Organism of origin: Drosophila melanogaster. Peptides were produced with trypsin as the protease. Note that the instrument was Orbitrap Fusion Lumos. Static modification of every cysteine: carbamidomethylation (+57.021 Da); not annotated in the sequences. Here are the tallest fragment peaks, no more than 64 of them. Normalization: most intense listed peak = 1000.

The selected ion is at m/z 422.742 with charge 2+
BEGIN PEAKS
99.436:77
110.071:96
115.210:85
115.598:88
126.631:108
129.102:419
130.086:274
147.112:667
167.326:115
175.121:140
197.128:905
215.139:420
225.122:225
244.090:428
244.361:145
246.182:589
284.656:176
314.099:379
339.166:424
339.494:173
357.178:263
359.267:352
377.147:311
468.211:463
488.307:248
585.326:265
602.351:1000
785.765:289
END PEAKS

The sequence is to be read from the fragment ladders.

Converting the precursor at m/z 422.742 (2+) to neutral mass gives 843.469 Da.

Here is the y series, read from the C-terminus and starting from water plus a proton (19.018):
y1 147.112: +128.094 = K
y2 246.182: +99.070 = V
y3 359.267: +113.085 = L/I
y4 488.307: +129.040 = E
y5 602.351: +114.044 = N
What is left from the last y ion to MH+: 242.13 = a gap (could be E + L/I, or K + N, in either order)

The steps fix [gap 242.13]NELVK, where a mass stands for residues that they leave open. Mass does not tell L from I, so L stands for either.

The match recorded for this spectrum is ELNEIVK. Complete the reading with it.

Gap 242.13 -> EL (242.127)
Calculated mass 843.470 Da; observed 843.469 Da.

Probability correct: 0.98
Fragment ions: y1 (147.11) | y2 (246.18) | y3 (359.27) | y4 (488.31) | y5 (602.35) | b3 (357.18) | y1-H2O (129.10) | y1-NH3 (130.09) | y5-NH3 (585.33) | b2-H2O (225.12) | b3-H2O (339.17) | b4-H2O (468.21) | a2 (215.14)